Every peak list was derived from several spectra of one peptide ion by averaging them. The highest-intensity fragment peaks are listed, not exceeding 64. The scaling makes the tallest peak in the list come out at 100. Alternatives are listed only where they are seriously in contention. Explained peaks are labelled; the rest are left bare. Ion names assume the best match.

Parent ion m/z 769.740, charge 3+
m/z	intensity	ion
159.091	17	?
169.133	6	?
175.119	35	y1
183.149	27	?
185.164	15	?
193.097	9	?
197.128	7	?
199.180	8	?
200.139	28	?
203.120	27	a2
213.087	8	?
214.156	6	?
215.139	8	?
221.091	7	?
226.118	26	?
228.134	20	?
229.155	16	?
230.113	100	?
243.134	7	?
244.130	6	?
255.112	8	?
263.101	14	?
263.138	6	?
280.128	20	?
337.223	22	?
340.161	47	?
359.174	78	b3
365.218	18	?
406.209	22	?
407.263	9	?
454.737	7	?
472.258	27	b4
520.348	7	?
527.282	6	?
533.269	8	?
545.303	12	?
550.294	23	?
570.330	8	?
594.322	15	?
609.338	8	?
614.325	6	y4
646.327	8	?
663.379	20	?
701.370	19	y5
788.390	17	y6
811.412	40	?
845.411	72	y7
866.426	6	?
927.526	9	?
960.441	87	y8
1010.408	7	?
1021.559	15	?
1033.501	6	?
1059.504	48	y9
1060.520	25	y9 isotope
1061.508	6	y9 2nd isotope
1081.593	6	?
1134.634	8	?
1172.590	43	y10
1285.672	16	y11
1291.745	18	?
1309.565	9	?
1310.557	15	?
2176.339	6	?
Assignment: MVQIPQN(+0.98)PLILVDGSSYLYR (99%)
Intensity explained: 40% | Cleavages seen: 11 of 19

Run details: Source species: Escherichia coli. For these spectra the fragmentation method was HCD.